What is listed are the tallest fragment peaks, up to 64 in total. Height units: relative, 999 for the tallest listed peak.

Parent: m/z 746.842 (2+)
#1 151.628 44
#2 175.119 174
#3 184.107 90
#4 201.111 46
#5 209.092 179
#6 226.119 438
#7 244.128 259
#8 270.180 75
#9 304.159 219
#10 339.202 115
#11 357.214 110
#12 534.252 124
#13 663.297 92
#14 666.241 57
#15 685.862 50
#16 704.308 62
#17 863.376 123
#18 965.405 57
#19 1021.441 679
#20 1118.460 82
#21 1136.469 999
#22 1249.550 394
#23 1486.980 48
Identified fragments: 175.119 -> y1 +R, 304.159 -> y2 +E, 534.252 -> y4 +TE, 663.297 -> y5 +E, 863.376 -> y7 +AE, 1021.441 -> y9 +GT, 1136.469 -> y10 +D, 1249.550 -> y11 +I, 244.128 -> b2 +DK, 357.214 -> b3 +I, 1118.460 -> y10-H2O, 226.119 -> b2-H2O, 339.202 -> b3-H2O
Peptide candidates:
* DKIDGTAEETEER	99%
Mods: none; Calculated mass: 1491.6689 Da; Explained intensity: 84%; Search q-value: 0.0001; Observed mass: 1491.669 Da

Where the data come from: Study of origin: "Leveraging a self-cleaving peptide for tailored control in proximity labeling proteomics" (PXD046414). Source species: Homo sapiens. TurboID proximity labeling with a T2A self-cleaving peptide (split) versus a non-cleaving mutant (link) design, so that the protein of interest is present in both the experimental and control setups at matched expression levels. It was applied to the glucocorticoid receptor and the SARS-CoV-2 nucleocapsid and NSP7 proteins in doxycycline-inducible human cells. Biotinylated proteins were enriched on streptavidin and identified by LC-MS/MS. Experimental condition: material: cells; extract: streptavidin pull-down of biotinylated proteins. The protease here was trypsin. The measurements were made on Q Exactive HF. Processing: isotope clusters collapsed and converted to charge 1; other peaks left as measured.